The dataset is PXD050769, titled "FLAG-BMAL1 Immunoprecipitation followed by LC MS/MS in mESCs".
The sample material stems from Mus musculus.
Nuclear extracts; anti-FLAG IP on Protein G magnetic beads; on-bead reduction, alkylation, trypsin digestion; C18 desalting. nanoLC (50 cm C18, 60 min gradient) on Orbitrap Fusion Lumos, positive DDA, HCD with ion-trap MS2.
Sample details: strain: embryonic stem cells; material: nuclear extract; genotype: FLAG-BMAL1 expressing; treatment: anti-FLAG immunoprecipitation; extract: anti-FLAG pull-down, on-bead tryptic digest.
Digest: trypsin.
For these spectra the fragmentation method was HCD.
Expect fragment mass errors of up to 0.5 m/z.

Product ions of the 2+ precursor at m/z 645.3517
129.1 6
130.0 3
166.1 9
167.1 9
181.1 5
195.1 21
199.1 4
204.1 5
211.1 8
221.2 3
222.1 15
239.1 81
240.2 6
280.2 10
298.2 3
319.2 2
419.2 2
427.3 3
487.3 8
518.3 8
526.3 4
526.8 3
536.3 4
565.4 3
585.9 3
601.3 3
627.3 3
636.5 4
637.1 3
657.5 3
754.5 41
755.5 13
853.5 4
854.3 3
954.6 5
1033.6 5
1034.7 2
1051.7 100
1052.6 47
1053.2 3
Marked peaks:
  487.3 y5+
  657.5 y7+ +GI
  754.5 y8+ +P
  853.5 y9+ +V
  427.3 y9++
  954.6 y10+ +T
  1051.7 y11+ +P
  526.3 y11++
  239.1 b2+ +TH
  536.3 b5+ +PTV
  1033.6 y11-H2O+
  585.9 y12-H2O++
  221.2 b2-H2O+
  222.1 b2-NH3+
  319.2 b3-NH3+
  419.2 b4-H2O+
  518.3 b5-H2O+
  211.1 a2+
  636.5 precursor-H2O++
  755.5 y8+ iso1
  854.3 y9+ iso1
  1052.6 y11+ iso1
Match: THPTVPGIPGGTR - very strong
Mods: none | Theoretical neutral mass: 1288.6888 Da | Mass error: +0.0 ppm | Explained intensity: 79% | Cleavages seen: 6 of 12 | Measured neutral mass: 1288.689 Da